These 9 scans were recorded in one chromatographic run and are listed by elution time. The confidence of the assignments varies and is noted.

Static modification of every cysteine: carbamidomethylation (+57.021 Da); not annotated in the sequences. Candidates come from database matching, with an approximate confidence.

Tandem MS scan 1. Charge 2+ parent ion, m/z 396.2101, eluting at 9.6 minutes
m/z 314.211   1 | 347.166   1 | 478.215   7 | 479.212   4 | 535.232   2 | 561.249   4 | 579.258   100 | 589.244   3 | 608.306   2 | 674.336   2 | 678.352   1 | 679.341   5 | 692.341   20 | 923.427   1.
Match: VITMDGR [95%]
Modified residues: none
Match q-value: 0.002
Fragment annotation: b3 (314.21); y3 (347.17); y4 (478.22); y5-H2O (561.25); y5 (579.26); y6-H2O (674.34); y6 (692.34)

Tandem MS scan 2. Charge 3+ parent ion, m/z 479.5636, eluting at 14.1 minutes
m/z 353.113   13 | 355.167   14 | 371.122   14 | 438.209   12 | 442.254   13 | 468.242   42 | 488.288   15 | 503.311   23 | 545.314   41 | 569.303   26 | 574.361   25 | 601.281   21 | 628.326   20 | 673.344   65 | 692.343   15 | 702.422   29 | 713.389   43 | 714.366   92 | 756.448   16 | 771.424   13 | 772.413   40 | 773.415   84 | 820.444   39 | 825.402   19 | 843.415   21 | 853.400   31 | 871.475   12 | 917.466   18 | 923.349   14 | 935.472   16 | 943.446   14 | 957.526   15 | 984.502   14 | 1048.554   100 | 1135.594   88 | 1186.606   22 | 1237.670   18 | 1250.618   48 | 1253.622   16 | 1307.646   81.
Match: EGDSLDM[Oxidation]KGPFPK [98%]
Modified residues: oxidation on M7
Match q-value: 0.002
Fragment annotation: b4-H2O (371.12); y8 2+ (468.24); y4 (488.29); y5 (545.31); y7-CH4SO (756.45); y7 (820.44); y8-CH4SO (871.48); y8-H2O (917.47); y8 (935.47); y9 (1048.55); y10 (1135.59); y11 (1250.62); y12 (1307.65)

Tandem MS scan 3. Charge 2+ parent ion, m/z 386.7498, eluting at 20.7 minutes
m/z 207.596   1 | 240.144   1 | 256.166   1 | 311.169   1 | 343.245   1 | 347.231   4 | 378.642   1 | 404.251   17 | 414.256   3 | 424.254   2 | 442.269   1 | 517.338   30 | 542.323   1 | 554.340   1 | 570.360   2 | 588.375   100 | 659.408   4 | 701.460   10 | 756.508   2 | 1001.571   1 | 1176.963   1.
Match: ALALGSLK [98%]
Modified residues: none
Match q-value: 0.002
Fragment annotation: b3 (256.17); y3 (347.23); y4 (404.25); y5 (517.34); y6-H2O (570.36); y6 (588.38); y7 (701.46)

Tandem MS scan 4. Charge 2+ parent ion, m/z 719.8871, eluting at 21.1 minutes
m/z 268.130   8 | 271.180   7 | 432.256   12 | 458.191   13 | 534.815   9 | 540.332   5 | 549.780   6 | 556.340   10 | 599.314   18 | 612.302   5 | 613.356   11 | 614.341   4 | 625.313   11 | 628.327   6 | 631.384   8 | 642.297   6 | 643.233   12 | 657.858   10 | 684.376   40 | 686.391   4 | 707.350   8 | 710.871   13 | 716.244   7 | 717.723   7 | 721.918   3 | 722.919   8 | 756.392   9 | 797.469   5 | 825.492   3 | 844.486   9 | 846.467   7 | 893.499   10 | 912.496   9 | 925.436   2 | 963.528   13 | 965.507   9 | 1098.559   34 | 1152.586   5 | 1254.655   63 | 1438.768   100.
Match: AIGVGEDLAHTSIR [90%]
Modified residues: none
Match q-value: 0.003
Fragment annotation: y2-NH3 (271.18); y10 2+ (549.78); y11 2+ (599.31); b7 (642.30); y6 (684.38); prec-H2O 2+ (710.87); y7 (797.47); y8 (912.50); y10 (1098.56); y12 (1254.66); prec (1438.77)

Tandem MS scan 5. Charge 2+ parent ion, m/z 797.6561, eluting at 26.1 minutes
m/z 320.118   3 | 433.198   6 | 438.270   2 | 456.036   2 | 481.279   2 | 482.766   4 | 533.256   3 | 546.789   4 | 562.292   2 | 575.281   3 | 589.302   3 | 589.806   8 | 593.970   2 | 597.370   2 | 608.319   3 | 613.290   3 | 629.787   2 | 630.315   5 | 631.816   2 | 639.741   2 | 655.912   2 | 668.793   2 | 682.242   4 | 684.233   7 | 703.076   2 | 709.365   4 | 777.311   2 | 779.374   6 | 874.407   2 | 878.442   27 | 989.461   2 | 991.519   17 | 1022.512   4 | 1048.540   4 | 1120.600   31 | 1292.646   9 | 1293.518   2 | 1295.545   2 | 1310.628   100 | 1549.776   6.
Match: no peptide assigned

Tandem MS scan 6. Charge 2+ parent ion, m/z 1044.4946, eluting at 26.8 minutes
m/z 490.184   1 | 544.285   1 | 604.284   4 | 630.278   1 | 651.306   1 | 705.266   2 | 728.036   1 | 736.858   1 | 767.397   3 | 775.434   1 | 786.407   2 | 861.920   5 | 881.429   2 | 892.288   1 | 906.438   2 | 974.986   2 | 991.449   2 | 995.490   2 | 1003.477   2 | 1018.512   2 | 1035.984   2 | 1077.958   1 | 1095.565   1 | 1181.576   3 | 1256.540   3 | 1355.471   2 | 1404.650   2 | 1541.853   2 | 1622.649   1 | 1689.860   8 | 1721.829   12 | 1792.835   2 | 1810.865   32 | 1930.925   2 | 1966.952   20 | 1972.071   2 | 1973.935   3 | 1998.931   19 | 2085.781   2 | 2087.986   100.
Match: not identified

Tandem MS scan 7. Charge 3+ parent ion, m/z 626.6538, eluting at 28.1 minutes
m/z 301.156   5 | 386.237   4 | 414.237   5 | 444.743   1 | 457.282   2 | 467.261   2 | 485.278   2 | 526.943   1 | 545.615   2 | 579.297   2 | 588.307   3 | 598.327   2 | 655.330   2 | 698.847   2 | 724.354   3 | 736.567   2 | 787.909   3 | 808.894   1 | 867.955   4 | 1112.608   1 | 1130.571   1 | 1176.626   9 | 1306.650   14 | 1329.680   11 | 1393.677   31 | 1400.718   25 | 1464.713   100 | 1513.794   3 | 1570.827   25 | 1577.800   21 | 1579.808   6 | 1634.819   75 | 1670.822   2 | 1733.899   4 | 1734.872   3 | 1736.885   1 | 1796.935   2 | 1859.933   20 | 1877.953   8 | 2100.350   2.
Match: SGVGIASMGVMRPELAM[Oxidation]R [80%]; SGVGIASMGVM[Oxidation]RPELAMR [10%]
Fragment annotation for the leading candidate: b4 (301.16); b5 (414.24); y7 2+ (444.74); a6 (457.28); b6-H2O (467.26); b6 (485.28); y15 3+ (545.62); y10-H2O 2+ (579.30); y10 2+ (588.31); y13-NH3 2+ (724.35); y11 (1306.65); y12-CH4SO (1329.68); y12 (1393.68); y13-CH4SO (1400.72); y13 (1464.71); y15-CH4SO (1570.83); y14 (1577.80); y15 (1634.82); y16 (1733.90); prec (1877.95)

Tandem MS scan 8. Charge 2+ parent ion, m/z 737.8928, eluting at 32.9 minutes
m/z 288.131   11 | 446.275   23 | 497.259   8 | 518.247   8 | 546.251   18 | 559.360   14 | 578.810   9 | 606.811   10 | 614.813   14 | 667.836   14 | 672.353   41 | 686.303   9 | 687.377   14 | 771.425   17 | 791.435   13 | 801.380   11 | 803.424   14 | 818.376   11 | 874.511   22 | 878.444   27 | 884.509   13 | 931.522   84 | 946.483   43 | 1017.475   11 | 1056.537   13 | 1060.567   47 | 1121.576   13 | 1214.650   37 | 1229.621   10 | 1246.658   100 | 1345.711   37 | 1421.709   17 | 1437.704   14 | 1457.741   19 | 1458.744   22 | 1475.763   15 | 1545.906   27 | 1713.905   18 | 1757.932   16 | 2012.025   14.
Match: FISAGDLVPDDVVK [80%]
Fragment annotation: y6 (672.35); y7 (771.43); b8 (803.42); y8 (884.51); y10 (1056.54); y12 (1214.65); b12 (1229.62)

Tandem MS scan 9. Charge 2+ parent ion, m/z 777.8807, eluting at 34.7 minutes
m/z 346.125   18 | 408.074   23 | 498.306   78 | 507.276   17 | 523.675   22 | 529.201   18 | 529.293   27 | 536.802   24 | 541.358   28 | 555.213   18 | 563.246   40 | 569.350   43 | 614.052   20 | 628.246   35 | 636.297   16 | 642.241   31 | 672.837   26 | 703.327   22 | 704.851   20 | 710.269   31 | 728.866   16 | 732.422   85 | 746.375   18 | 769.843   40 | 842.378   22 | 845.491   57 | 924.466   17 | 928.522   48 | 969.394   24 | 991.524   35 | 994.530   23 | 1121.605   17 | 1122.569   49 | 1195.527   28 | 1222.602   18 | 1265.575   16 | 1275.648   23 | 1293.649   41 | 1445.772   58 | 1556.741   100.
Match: RDLIAYLM[Oxidation]EATNE [85%]
Modified residues: oxidation on M8
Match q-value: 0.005
Fragment annotation: y3-NH3 (346.13); b4 (498.31); y6 (710.27); b7 (845.49); y8-NH3 (969.39); b11-H2O (1275.65); b11 (1293.65)

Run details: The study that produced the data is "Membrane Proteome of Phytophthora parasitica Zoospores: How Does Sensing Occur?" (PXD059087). The sample was obtained from Phytophthora nicotianae. Sample conditions: material: zoospore flagella membrane fraction; time: zoospore stage; medium: V8 liquid medium, then 2% water agar for 7 days, zoospores released in water; extract: membrane-enriched (Mem-PER), SDS-PAGE gel band in-gel tryptic digest. Enzymatic digestion was performed using trypsin. Analysis was carried out on timsTOF Pro.